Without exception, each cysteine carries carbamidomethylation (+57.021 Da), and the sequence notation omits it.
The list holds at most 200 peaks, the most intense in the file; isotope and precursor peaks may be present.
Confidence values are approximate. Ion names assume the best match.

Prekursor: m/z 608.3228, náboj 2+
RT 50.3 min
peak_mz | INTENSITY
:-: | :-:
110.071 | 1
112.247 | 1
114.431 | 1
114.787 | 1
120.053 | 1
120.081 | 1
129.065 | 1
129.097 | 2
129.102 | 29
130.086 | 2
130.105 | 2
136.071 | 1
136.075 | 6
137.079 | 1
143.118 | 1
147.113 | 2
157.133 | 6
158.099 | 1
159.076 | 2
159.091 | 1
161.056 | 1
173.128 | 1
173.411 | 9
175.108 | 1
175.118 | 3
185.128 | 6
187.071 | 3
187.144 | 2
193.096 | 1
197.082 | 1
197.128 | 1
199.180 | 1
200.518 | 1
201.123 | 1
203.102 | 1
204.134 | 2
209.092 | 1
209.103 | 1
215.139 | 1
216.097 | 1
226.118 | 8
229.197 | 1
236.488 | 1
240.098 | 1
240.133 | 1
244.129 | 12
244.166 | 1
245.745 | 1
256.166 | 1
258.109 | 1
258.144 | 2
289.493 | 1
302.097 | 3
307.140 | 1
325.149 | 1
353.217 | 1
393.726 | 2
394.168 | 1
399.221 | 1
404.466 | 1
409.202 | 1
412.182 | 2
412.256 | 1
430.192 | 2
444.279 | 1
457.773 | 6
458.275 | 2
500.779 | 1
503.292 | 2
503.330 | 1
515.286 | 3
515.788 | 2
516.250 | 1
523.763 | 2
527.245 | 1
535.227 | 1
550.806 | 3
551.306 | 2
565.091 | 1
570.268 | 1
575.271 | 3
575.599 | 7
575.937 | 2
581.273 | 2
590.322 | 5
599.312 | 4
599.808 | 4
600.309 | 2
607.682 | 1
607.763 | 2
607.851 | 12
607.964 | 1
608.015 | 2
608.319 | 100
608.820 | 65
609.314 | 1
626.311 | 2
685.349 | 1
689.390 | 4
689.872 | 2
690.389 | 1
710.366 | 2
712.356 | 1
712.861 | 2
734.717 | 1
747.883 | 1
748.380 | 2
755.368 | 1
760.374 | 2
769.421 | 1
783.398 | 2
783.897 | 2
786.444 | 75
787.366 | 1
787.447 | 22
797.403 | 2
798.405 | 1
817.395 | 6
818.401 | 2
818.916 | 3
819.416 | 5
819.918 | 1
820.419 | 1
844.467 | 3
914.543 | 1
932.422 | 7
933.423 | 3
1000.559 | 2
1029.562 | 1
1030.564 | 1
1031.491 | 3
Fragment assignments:
ion	m/z
y1 +R	175.118
y4 +SQL	503.292
y5 +S	590.322
y6 +V	689.390
y7 +P	786.444
y7++	393.726
y8 +K	914.543
y8++	457.773
y9 +D	1029.562
y9++	515.286
y10++ +A	550.806
b2 +DA	187.071
b3 +D	302.097
b4 +K	430.192
b5 +P	527.245
b6 +V	626.311
y7-NH3	769.421
b4-H2O	412.182
a2	159.076
precursor-H2O++	599.312
precursor-NH3++	599.808
precursor++	608.319
int PV	197.128
int SQ	216.097
int DK	244.129
int KPVS	412.256
y8++ 13C	458.275
y9++ 13C	515.788
y10++ 13C	551.306
precursor-NH3++ 13C	600.309
precursor++ 13C	608.820
y6 13C	690.389
y7 13C	787.447
y9 13C	1030.564
Sequence: DADKPVSSQLR
Posterior probability: 99%
Molecular formula: C50H86N16O19 | Theoretical neutral mass: 1214.6255 Da | Mass error: +4.5 ppm | Intensity explained: 61% | Bond coverage: 8 of 10 | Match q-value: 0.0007 | Source protein: Cytoplasmic dynein 1 heavy chain 1 (DYNC1H1, Q14204) | Organism: Homo sapiens

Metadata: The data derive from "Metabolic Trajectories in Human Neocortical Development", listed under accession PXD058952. Origin (species): Homo sapiens. The sample was digested using trypsin. Acquisition details: instrument Orbitrap Fusion, fragmentation HCD.